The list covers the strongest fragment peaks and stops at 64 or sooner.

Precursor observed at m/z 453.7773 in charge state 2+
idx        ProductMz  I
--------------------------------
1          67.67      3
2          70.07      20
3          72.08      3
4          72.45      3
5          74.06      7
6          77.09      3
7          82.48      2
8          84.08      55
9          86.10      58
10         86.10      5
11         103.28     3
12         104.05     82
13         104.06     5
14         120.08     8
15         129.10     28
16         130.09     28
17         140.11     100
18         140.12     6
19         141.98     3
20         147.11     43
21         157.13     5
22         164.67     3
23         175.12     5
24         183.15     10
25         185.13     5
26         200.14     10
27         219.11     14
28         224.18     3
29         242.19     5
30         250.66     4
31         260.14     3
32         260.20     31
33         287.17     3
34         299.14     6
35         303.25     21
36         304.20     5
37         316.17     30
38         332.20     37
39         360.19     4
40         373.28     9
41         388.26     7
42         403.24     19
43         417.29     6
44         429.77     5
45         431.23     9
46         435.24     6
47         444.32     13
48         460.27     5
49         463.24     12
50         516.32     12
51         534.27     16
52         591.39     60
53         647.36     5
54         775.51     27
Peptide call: MK[Propionyl]FALLK
P(correct): 0.90
Modified residues: propionylation on K2
Chemical formula: C44H75N9O9S
Precursor error: -0.9 ppm
Cleavages seen: 6 of 6
Measured neutral mass: 905.540 Da
Order not fixed by the main ion series: none
What each peak is: 147.11 (y1+) | 260.20 (y2+) | 373.28 (y3+) | 444.32 (y4+) | 591.39 (y5+) | 775.51 (y6+) | 388.26 (y6++) | 316.17 (b2+) | 463.24 (b3+) | 534.27 (b4+) | 647.36 (b5+) | 129.10 (y1-H2O+) | 130.09 (y1-NH3+) | 242.19 (y2-H2O+) | 299.14 (b2-NH3+) | 435.24 (a3+) | 157.13 (internal-AL-CO) | 185.13 (internal-AL) | 219.11 (internal-FA) | 304.20 (internal-K[Propionyl]F-CO) | 332.20 (internal-K[Propionyl]F) | 403.24 (internal-K[Propionyl]FA) | 516.32 (internal-K[Propionyl]FAL) | 84.08 (Imm-K-NH3) | 86.10 (Imm-L/I) | 104.05 (Imm-M) | 120.08 (Imm-F)

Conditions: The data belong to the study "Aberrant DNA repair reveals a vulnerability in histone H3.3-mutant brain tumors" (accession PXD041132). Sample species: Homo sapiens. Conditions of this sample: strain: U2OS; material: cells (histone gel bands from total extract). Digestion: trypsin. Instrument and fragmentation method: Q Exactive HF, HCD.